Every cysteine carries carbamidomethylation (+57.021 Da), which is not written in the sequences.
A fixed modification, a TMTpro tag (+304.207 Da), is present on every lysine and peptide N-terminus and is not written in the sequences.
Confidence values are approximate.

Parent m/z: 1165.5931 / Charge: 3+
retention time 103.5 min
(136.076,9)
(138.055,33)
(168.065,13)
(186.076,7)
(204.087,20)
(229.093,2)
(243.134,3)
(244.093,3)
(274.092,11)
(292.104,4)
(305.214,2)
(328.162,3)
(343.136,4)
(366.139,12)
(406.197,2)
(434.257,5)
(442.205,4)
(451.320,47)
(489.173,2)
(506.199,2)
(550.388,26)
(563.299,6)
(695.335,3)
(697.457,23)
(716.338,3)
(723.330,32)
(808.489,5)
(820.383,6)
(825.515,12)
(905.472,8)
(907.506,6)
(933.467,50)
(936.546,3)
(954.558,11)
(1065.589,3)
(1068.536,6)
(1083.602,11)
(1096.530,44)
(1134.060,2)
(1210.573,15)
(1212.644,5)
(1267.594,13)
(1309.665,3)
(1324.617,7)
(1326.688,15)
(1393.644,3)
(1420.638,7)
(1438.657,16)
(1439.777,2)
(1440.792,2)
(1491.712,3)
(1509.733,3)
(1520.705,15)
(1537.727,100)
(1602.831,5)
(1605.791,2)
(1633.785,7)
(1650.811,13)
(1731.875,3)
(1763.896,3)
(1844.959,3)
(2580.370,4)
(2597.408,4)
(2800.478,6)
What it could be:
  EECPLYNGGNVILEYLNEEEQFVK - 99%
Molecular formula: C144[13C]14H242N32[15N]4O50S; Theoretical neutral mass: 3493.7572 Da; Intensity explained: 80%; Cleavages seen: 23 of 23; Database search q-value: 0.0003; Source protein: AN1-type zinc finger protein 1 (Zfand1, A6IH39); Protein's organism: Rattus norvegicus; Measured neutral mass: 3493.757 Da; Order not fixed by the main ion series: none
Fragment assignments:
m/z 451.320: y1
m/z 550.388: y2
m/z 697.457: y3
m/z 825.515: y4
m/z 954.558: y5
m/z 1083.602: y6
m/z 1212.644: y7
m/z 1326.688: y8
m/z 1439.777: y9
m/z 1602.831: y10
m/z 1731.875: y11
m/z 1844.959: y12
m/z 434.257: b1
m/z 563.299: b2
m/z 723.330: b3
m/z 820.383: b4
m/z 933.467: b5
m/z 1096.530: b6
m/z 1210.573: b7
m/z 1267.594: b8
m/z 1324.617: b9
m/z 1438.657: b10
m/z 1537.727: b11
m/z 1650.811: b12
m/z 1763.896: b13
m/z 808.489: y4-NH3
m/z 936.546: y5-H2O
m/z 1065.589: y6-H2O
m/z 1309.665: y8-NH3
m/z 1420.638: b10-H2O
m/z 1520.705: b11-NH3
m/z 1633.785: b12-NH3
m/z 695.335: a3
m/z 905.472: a5
m/z 1068.536: a6
m/z 1509.733: a11
m/z 229.093: internal NGG
m/z 243.134: internal LE
m/z 244.093: internal NE
m/z 328.162: internal GGNV
m/z 343.136: internal NGGN
m/z 406.197: internal LEY
m/z 136.076: imm(Y)
m/z 305.214: cleaved tag
m/z 1440.792: y9 iso1

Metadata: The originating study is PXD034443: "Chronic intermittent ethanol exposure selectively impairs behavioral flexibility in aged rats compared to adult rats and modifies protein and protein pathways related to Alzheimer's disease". The sample analysed here came from Rattus norvegicus. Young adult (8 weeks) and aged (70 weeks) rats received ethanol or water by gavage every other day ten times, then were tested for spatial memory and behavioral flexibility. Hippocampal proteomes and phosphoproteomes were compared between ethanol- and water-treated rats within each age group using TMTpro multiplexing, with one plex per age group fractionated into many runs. Recorded for this sample: material: hippocampus; time: young adult (8 weeks old at start); tmt mix: ethanol gavage and water gavage rats; fraction: 18. Proteins were proteolysed with trypsin. Instrument: Q Exactive HF.